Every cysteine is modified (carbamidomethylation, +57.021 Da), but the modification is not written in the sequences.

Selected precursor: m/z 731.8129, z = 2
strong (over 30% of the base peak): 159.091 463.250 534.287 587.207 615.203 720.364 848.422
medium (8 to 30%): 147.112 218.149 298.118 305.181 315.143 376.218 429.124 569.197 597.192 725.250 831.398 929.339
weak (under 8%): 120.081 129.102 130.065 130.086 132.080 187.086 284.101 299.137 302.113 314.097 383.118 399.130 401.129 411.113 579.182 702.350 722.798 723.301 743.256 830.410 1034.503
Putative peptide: [Gln->pyro-Glu]-QSDDWQWASASAK (confidence 99%)
Modified residues: cyclisation to pyroglutamate on the N-terminus; Calculated monoisotopic mass: 1461.6161 Da; Precursor error: -3.3 ppm; Cleavages seen: 10 of 12; Protein match: HAUS augmin-like complex subunit 7 (HAUS7, Q99871); Measured neutral mass: 1461.611 Da
What each peak is: y1-H2O = 129.10, y1-NH3 = 130.09, y1 = 147.11, Imm-W = 159.09, y2 = 218.15, internal DW = 302.11, y3 = 305.18, b3 = 314.10, internal WQ = 315.14, y4 = 376.22, a4 = 401.13, b4-H2O = 411.11, b4 = 429.12, y5 = 463.25, y6 = 534.29, a5 = 587.21, b5-H2O = 597.19, b5 = 615.20, y7-H2O = 702.35, y7 = 720.36, prec-NH3^2 = 723.30, b6-H2O = 725.25, b6 = 743.26, y8-H2O = 830.41, y8-NH3 = 831.40, y8 = 848.42, b7 = 929.34, y9 = 1034.50

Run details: Species sampled: Homo sapiens. Proteins were proteolysed with trypsin. Note that fragmentation was by HCD.